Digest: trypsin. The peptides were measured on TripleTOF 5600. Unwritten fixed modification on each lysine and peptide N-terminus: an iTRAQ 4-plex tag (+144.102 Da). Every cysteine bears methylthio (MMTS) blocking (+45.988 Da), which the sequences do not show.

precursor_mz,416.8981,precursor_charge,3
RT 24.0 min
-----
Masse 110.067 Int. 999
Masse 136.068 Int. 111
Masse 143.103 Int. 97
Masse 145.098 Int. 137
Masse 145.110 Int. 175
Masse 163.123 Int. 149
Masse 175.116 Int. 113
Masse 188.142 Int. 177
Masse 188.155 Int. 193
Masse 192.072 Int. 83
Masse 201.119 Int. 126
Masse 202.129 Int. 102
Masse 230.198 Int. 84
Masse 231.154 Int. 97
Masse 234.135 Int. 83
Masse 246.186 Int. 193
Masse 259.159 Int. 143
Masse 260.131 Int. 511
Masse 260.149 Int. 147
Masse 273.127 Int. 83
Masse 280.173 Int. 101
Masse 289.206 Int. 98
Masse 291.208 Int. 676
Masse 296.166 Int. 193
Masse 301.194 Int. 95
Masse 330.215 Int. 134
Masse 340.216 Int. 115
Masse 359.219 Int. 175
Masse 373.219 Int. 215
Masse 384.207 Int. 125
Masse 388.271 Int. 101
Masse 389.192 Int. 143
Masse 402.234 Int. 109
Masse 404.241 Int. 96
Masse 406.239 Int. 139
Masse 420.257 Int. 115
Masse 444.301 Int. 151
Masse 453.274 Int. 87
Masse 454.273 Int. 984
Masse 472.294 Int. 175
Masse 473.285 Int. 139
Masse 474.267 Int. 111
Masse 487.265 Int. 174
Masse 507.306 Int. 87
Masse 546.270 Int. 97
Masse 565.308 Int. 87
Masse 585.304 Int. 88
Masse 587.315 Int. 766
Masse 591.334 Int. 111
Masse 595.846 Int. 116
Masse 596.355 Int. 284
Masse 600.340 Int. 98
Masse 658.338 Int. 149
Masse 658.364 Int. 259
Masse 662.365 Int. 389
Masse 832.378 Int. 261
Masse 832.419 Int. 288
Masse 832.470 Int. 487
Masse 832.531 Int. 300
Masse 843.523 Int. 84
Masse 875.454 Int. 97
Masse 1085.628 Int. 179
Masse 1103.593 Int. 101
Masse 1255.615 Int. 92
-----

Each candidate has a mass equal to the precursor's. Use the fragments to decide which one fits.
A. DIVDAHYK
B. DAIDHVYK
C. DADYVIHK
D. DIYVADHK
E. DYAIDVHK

It is A, DIVDAHYK. Matched ions (b and y): 7 for A, 1 for B, 0 for C, 1 for D and 0 for E.

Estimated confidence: firm, 99%
Marked peaks: intact tag 145.110; b2 373.219; a3 444.301; y2 454.273; b3 472.294; b4 587.315; y3 591.334; b5 658.364; y4 662.365